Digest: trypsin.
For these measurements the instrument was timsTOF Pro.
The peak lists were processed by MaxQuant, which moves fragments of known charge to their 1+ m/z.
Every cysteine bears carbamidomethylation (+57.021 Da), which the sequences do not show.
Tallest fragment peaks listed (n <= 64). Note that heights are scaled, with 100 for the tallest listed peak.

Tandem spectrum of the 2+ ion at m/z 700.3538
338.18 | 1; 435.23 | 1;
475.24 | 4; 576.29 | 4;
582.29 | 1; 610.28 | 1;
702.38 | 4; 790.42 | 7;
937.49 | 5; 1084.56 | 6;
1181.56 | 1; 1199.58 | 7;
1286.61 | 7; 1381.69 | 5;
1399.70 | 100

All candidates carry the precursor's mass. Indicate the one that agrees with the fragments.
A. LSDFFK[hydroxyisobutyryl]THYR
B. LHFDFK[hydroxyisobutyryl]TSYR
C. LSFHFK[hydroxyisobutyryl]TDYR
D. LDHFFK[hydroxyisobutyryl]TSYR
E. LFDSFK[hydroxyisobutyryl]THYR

A, LSDFFK[hydroxyisobutyryl]THYR. How many b and y ions match? 9 for A, 2 for B, 3 for C, 2 for D and 7 for E.

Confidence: probable
Fragment ions:
338.18	y2
475.24	y3
576.29	y4
582.29	a5
610.28	b5
790.42	y5
937.49	y6
1084.56	y7
1199.58	y8
1286.61	y9
1399.70	precursor